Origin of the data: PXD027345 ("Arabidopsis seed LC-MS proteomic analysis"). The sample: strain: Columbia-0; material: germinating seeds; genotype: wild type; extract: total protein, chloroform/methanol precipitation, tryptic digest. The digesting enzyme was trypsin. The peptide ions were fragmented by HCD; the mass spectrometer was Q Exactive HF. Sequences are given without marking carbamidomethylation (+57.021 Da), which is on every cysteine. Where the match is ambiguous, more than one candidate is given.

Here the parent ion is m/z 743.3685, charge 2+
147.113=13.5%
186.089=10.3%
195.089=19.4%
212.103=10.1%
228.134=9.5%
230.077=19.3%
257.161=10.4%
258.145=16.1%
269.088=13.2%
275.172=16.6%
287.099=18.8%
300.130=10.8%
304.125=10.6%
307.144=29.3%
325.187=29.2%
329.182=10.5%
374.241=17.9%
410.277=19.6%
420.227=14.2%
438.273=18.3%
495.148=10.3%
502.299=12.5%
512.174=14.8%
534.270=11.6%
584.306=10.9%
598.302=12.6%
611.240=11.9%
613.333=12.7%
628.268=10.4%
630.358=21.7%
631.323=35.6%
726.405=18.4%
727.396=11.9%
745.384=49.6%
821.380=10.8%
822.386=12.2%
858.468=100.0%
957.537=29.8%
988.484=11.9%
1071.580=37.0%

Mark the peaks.
y1 147.113; internal-GQ 186.089; internal-QV 228.134; b2 230.077; y2-H2O 257.161; y2-NH3 258.145; b3-H2O 269.088; y2 275.172; b3 287.099; internal-NGQ 300.130; y3 374.241; y4 502.299; b5-NH3 512.174; b6-NH3 611.240; y5-NH3 613.333; b6 628.268; y5 630.358; y6 745.384; y7 858.468; y8 957.537; y9 1071.580

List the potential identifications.
DNGQNVLDQQVQK
Estimated confidence: 0.99

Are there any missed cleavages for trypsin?
Count: 0.

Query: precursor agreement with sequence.
The theoretical m/z is 743.3682, which gives an error of +0.3 ppm.

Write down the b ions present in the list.
b2, b3 and b6.